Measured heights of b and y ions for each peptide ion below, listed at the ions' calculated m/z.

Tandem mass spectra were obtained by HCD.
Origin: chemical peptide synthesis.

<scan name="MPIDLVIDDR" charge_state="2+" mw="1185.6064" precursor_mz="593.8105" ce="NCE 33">
<mzs>175.119 229.101 290.146 342.185 365.708 405.173 457.212 479.764 518.257 528.290 570.296 617.325 669.364 730.409 782.448 845.436 897.475 958.520 1055.573</mzs>
<intensities>0.24 0.17 0.63 0.32 0.01 0.11 0.19 0.01 0.38 0.72 0.10 0.45 0.05 0.41 0.01 1.00 0.03 0.53 0.34</intensities>
<annotation>"y1" "b2" "y2" "b3" "y6²⁺" "y3" "b4" "y8²⁺" "y4" "y9²⁺" "b5" "y5" "b6" "y6" "b7" "y7" "b8" "y8" "y9"</annotation>
</scan>

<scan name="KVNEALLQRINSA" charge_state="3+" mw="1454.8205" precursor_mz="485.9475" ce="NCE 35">
<mzs>177.087 228.171 236.132 271.650 291.130 328.192 342.214 344.690 401.233 404.214 471.256 526.814 542.293 560.315 583.356 640.378 655.377 683.894 688.374 768.461 801.458 896.520 914.542</mzs>
<intensities>0.62 0.09 0.06 0.07 0.05 0.01 0.09 0.01 0.04 0.02 0.51 0.45 0.91 0.30 0.12 0.28 0.77 0.06 1.00 0.07 0.48 0.03 0.06</intensities>
<annotation>"y2" "b2" "b4²⁺" "b5²⁺" "y3" "b6²⁺" "b3" "y6²⁺" "y7²⁺" "y4" "b4" "b9²⁺" "b5" "y5" "b10²⁺" "b11²⁺" "b6" "b12²⁺" "y6" "b7" "y7" "b8" "y8"</annotation>
</scan>

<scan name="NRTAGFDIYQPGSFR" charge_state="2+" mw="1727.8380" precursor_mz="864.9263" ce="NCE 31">
<mzs>175.119 271.151 322.187 372.199 381.680 409.219 438.222 443.236 466.241 500.258 519.754 563.294 647.326 691.352 762.353 807.905 854.416 875.437 967.500 1038.500 1082.526 1166.559 1229.595 1286.616 1320.633 1357.654 1407.665 1458.701 1554.734</mzs>
<intensities>0.23 0.16 0.04 0.04 0.01 0.02 0.01 0.04 0.02 0.01 0.01 0.45 0.05 0.10 1.00 0.04 0.22 0.16 0.94 0.14 0.14 0.36 0.06 0.16 0.02 0.11 0.03 0.17 0.04</intensities>
<annotation>"y1" "b2" "y2" "b3" "b7²⁺" "y3" "b8²⁺" "b4" "y4" "b5" "b9²⁺" "y5" "b6" "y6" "b7" "y14²⁺" "y7" "b8" "y8" "b9" "y9" "b10" "y10" "y11" "b12" "y12" "b13" "y13" "b14"</annotation>
</scan>

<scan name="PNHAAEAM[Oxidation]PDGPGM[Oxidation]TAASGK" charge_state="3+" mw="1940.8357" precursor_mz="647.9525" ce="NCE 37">
<mzs>147.113 204.134 212.103 246.122 267.648 291.166 310.643 346.162 349.162 362.203 418.203 419.679 420.199 433.241 446.713 491.236 534.288 552.753 620.279 681.324 691.316 738.345 835.398 838.351 892.419 1007.446 1104.499</mzs>
<intensities>0.10 0.26 0.13 0.10 0.04 0.36 0.21 0.68 0.23 0.23 0.23 0.08 0.29 0.16 0.08 0.24 0.24 0.21 0.35 0.05 1.00 0.14 0.22 0.31 0.41 0.10 0.24</intensities>
<annotation>"y1" "y2" "b2" "b5²⁺" "y6²⁺" "y3" "b6²⁺" "b7²⁺" "b3" "y4" "y9²⁺" "b8²⁺" "b4" "y5" "y10²⁺" "b5" "y6" "y12²⁺" "b6" "y7" "b7" "y8" "y9" "b8" "y10" "y11" "y12"</annotation>
</scan>

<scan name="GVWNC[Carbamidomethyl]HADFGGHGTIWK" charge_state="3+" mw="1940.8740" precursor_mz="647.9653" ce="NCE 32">
<mzs>147.113 157.097 333.192 428.227 501.761 604.345 663.323 743.338 800.360 805.352 855.447 893.399 1188.580 1325.639 1338.543</mzs>
<intensities>1.00 0.33 0.54 0.21 0.44 0.46 0.37 0.40 0.55 0.21 0.32 0.89 0.43 0.20 0.19</intensities>
<annotation>"y1" "b2" "y2" "y8²⁺" "y9²⁺" "y5" "y12²⁺" "y13²⁺" "y14²⁺" "b15²⁺" "y8" "y15²⁺" "y11" "y12" "b12"</annotation>
</scan>

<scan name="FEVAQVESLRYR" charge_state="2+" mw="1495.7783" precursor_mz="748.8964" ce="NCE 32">
<mzs>175.119 277.118 338.182 376.187 447.224 525.788 561.307 610.841 675.362 694.399 823.442 890.425 922.510 1050.569 1121.606 1159.611 1322.674</mzs>
<intensities>0.30 1.00 0.06 0.32 0.07 0.06 0.17 0.53 0.14 0.19 0.15 0.05 0.17 0.06 0.14 0.06 0.06</intensities>
<annotation>"y1" "b2" "y2" "b3" "b4" "y8²⁺" "y9²⁺" "y10²⁺" "y11²⁺" "y5" "y6" "b8" "y7" "y8" "y9" "b10" "b11"</annotation>
</scan>

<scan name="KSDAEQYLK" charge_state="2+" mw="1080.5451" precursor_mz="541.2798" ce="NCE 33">
<mzs>147.113 216.134 260.197 330.153 331.161 402.198 423.260 551.319 659.299 680.361 751.398 822.363 866.425 935.447 953.457</mzs>
<intensities>0.40 0.05 0.20 0.04 0.06 0.02 0.21 0.14 0.27 0.07 0.25 0.26 0.31 0.15 1.00</intensities>
<annotation>"y1" "b2" "y2" "b6²⁺" "b3" "b4" "y3" "y4" "b6" "y5" "y6" "b7" "y7" "b8" "y8"</annotation>
</scan>

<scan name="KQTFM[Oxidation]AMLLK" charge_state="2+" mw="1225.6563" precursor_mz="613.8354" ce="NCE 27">
<mzs>147.113 257.161 260.197 358.208 362.178 373.281 427.699 484.241 504.321 540.783 549.788 575.359 722.394 723.349 854.390 869.462 967.474 970.510 1080.558 1098.569</mzs>
<intensities>0.83 0.24 0.58 0.04 0.04 0.23 0.15 0.07 0.07 0.18 0.07 0.16 0.07 0.17 0.31 0.20 0.60 1.00 0.56 0.68</intensities>
<annotation>"y1" "b2" "y2" "b3" "b6²⁺" "y3" "b7²⁺" "b8²⁺" "y4" "b9²⁺" "y9²⁺" "y5" "y6" "b6" "b7" "y7" "b8" "y8" "b9" "y9"</annotation>
</scan>